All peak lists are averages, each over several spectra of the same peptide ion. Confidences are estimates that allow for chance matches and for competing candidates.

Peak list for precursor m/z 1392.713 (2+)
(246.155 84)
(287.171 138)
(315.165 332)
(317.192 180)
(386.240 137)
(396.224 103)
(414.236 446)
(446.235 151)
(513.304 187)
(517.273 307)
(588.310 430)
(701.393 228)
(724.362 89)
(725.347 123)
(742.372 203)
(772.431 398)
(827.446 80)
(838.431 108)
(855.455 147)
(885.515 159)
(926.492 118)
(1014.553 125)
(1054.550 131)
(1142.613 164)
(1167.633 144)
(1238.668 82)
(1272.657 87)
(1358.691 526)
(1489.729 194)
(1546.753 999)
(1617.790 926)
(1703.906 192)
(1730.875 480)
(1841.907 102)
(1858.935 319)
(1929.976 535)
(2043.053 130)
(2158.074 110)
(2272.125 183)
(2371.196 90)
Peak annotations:
y2 +AR: 246.155
y3 +A: 317.192
y4 +E: 446.235
y5 +A: 517.273
y6 +A: 588.310
y7 +L: 701.393
y8 +A: 772.431
y9 +I: 885.515
y10 +E: 1014.553
y11 +Q: 1142.613
y13 +SE: 1358.691
y14 +M: 1489.729
y15 +G: 1546.753
y16 +A: 1617.790
y17 +L: 1730.875
y18 +Q: 1858.935
y19 +A: 1929.976
y20 +I: 2043.053
y21 +D: 2158.074
y22 +N: 2272.125
y23 +V: 2371.196
b4: 315.165
b5 +V: 414.236
b6 +V: 513.304
b8 +ND: 742.372
b9 +I: 855.455
b10 +A: 926.492
b11 +Q: 1054.550
b12 +L: 1167.633
b13 +A: 1238.668
y18-NH3: 1841.907
b5-H2O: 396.224
b8-H2O: 724.362
b8-NH3: 725.347
b9-NH3: 838.431
a4: 287.171
a5: 386.240
Candidate: SGGLVVNDIAQLAGMSEQEIALAAEAAR, confident
Mods: none; Bonds covered: 22 of 27; Source protein: Dipeptidyl carboxypeptidase (dcp, P24171); Stretches of unproven order: S1-L4, S16-E17, A27-R28

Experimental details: The sample comes from Escherichia coli. Fragmentation was carried out by HCD.